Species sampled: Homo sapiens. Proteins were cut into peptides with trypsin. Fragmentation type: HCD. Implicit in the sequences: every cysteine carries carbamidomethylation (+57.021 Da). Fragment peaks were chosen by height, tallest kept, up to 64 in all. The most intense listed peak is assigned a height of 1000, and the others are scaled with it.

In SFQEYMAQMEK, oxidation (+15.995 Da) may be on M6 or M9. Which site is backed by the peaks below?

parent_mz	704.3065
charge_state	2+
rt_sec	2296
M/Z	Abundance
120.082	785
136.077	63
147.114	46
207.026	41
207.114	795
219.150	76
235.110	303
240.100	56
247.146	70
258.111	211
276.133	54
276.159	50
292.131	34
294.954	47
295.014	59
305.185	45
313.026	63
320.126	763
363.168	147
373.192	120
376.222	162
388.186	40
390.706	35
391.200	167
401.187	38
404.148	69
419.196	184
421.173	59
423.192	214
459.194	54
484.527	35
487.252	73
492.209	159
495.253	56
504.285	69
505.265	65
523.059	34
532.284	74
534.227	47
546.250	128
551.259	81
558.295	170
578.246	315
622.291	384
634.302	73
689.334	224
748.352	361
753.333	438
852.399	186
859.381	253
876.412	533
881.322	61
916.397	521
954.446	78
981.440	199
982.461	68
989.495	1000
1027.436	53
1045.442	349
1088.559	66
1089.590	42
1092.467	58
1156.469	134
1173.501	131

Localization to M9 is in line with y3 at 423.192, y4 at 551.259 and y5 at 622.291; localization to M6 is not. Localized to M9: SFQEYMAQM[Oxidation]EK.

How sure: 0.99
Fragment matches:
y1: 147.114
y2: 276.159
y3: 423.192
y4: 551.259
y5: 622.291
y6: 753.333
y7: 916.397
y8: 1045.442
y9: 1173.501
b2: 235.110
b3: 363.168
b4: 492.209
y4-CH4SO: 487.252
y4-NH3: 534.227
y5-CH4SO: 558.295
y6-CH4SO: 689.334
y7-CH4SO: 852.399
y8-CH4SO: 981.440
y8-H2O: 1027.436
y9-NH3: 1156.469
y9-H2O^2+: 578.246
a2: 207.114
int QE-H2O: 240.100
int QE: 258.111
int QEY: 421.173
imm(F): 120.082
imm(Y): 136.077
Probable co-eluting peptide: GDFVLQNEEASAK/2 at m/z 704.35, with y3 305.185, b3 320.126, y4 376.222, b4 419.196, y5 505.265, b5 532.284, y7 748.352, y8 876.412, y9 989.495, y10 1088.559